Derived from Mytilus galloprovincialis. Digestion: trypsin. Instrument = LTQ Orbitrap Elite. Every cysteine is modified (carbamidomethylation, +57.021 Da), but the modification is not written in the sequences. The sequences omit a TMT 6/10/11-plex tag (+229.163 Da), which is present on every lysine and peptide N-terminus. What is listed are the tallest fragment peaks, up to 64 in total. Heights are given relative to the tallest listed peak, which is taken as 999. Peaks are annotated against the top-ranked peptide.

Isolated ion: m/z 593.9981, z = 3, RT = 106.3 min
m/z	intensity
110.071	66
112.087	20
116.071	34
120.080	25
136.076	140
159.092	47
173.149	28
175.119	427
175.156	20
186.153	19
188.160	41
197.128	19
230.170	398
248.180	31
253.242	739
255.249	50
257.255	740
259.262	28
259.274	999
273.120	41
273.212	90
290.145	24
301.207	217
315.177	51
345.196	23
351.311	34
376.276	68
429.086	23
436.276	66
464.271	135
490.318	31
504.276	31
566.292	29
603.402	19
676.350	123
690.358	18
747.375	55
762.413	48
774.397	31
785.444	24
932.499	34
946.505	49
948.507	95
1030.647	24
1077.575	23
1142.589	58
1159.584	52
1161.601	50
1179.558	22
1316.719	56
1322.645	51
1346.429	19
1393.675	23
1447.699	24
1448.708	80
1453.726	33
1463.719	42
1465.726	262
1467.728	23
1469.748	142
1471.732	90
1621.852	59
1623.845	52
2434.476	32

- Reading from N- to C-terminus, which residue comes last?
  R (arginine).

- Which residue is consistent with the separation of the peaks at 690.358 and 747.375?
  The observed gap, 57.017, agrees with the residue mass of glycine (G), 57.021.

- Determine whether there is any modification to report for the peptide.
  The answer is no.

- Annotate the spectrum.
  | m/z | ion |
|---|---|
| 175.119 | y1 +R |
| 290.145 | y2 +D |
| 504.276 | y4 +TL |
| 690.358 | y5 +W |
| 747.375 | y6 +G |
| 1316.719 | y9 +PDK |
| 301.207 | b1 +A |
| 464.271 | b2 +Y |
| 676.350 | b4 +PD |
| 273.120 | y2-17 |
| 273.212 | a1 |
| 436.276 | a2 |
| 112.087 | imm(R-17) |
| 136.076 | imm(Y) |
| 159.092 | imm(W) |
| 230.170 | intact tag |

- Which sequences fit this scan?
  1. AYPDKGWTLDR | 0.99